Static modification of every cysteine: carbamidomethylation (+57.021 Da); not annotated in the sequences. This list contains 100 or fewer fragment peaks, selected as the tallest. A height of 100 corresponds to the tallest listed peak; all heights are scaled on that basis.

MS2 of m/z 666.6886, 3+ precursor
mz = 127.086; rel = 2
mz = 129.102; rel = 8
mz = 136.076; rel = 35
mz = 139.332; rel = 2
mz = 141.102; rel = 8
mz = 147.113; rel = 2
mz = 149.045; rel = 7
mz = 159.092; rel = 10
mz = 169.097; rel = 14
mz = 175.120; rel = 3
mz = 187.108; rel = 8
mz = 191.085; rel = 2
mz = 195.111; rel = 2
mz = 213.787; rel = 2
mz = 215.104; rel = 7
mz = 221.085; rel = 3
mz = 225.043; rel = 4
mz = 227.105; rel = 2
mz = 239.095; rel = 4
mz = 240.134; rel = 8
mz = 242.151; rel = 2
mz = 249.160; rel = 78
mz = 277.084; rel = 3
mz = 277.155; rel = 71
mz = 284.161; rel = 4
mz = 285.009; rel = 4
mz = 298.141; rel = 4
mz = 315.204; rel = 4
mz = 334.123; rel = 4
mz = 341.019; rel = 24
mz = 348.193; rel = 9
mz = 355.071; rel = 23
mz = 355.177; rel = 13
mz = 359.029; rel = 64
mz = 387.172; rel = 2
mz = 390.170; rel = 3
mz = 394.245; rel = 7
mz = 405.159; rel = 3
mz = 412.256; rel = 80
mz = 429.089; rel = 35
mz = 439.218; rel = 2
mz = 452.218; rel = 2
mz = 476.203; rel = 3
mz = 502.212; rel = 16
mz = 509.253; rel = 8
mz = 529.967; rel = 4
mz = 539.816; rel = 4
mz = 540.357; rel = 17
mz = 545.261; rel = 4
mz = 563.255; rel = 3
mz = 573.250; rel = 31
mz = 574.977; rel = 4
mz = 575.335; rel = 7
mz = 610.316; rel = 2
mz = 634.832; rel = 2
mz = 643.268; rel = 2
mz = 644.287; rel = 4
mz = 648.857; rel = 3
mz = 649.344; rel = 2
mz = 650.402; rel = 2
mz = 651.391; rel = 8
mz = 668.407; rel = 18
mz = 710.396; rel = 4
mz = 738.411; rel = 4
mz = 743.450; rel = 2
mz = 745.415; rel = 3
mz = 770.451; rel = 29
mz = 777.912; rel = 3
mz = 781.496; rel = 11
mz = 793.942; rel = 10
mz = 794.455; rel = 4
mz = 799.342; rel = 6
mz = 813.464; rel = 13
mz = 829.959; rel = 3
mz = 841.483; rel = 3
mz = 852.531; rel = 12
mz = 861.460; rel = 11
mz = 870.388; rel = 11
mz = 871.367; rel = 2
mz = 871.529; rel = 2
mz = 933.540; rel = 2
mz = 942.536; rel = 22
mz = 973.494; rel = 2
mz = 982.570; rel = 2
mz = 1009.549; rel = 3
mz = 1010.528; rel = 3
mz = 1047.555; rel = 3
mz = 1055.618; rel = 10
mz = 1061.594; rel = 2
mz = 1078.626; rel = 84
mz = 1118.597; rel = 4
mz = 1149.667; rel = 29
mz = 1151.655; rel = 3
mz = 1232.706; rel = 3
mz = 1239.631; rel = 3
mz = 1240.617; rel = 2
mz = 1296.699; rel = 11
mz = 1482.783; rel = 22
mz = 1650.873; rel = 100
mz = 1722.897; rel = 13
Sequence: LYAPAWM(ox)APEALQKPPAK
Match confidence: firm, 99%
Formula: C94H144N22O24S
Calculated mass: 1997.0445 Da
Bond coverage: 13 of 17
Protein: Integrin-linked protein kinase (LOC113497766, A0A7E5VY61)
Fragment matches: 147.113 y1 +K; 315.204 y3 +PA; 412.256 y4 +P; 540.357 y5 +K; 668.407 y6 +Q; 781.496 y7 +L; 852.531 y8 +A; 1078.626 y10 +PE; 539.816 y10++; 1149.667 y11 +A; 575.335 y11++; 1296.699 y12 +M(ox); 648.857 y12++; 1482.783 y13 +W; 1650.873 y15 +PA; 861.460 y16++ +A; 277.155 b2 +LY; 348.193 b3 +A; 129.102 y1-H2O; 394.245 y4-H2O; 651.391 y6-NH3; 1061.594 y10-NH3; 1232.706 y12-CH4SO; 249.160 a2; 141.102 internal AP-CO; 169.097 internal AP; 195.111 internal PP; 227.105 internal PE; 240.134 internal APA; 242.151 internal LQ; 298.141 internal APE; 334.123 internal WM(ox); 355.177 internal PAW; 405.159 internal AWM(ox); 502.212 internal PAWM(ox); 573.250 internal PAWM(ox)A; 136.076 imm Y; 159.092 imm W

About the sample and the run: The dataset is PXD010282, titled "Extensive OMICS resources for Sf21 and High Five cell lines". The study covers Spodoptera frugiperda and Trichoplusia ni. The enzyme used for digestion was trypsin. Fragment peaks have been charge-reduced to 1+ wherever their charge could be determined.